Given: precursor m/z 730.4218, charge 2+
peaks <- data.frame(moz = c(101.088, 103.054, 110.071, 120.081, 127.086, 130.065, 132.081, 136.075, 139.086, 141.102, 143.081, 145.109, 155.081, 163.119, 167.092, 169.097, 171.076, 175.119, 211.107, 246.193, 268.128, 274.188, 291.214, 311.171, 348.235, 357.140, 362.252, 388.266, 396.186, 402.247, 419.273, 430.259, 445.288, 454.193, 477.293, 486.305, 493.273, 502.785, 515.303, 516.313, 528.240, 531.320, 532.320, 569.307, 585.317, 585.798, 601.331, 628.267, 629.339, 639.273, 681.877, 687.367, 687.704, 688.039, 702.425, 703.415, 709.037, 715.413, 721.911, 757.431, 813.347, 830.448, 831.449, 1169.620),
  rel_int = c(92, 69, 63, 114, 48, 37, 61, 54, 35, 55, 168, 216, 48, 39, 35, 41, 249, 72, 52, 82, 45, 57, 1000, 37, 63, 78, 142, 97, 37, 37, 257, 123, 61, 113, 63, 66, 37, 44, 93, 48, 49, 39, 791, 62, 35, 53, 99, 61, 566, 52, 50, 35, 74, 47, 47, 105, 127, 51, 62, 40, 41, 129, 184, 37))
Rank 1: (itraq4)-VLEDRPLSDK(itraq4)
Conf.: 95%
Modified residues: an iTRAQ 4-plex tag on the N-terminus and an iTRAQ 4-plex tag on K10
Molecular formula: C58[13C]6H110N16[15N]2O20
Theoretical neutral mass: 1458.8286 Da
Error: +0.3 ppm
Matched intensity: 27%
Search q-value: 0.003
Species: Homo sapiens
Fragment assignments: 291.214 = y1; 145.109 = cleaved tag; 430.259 = y6(2+); 703.415 = y5; 601.331 = b4; 486.305 = b3; 721.911 = p-NH3(2+); 274.188 = y1-NH3; 757.431 = b5; 1169.620 = b9; 493.273 = y3; 585.317 = b9(2+)

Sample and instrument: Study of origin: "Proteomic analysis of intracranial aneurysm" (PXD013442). The sample analysed here came from Homo sapiens. The study examines the proteomic basis of intracranial aneurysm formation, rupture and subsequent cerebral vasospasm. Pooled brain vessel tissue and serum from three patient subgroups with intracranial aneurysm and a control group without cerebrovascular disorder were compared by iTRAQ labelling, with each run holding all four groups. The sample: material: brain vessel tissue; groups in itraq mix: control and three intracranial aneurysm subgroups (pooled). Digestion of the proteins employed trypsin. Instrument: LTQ Orbitrap (fragmentation by HCD).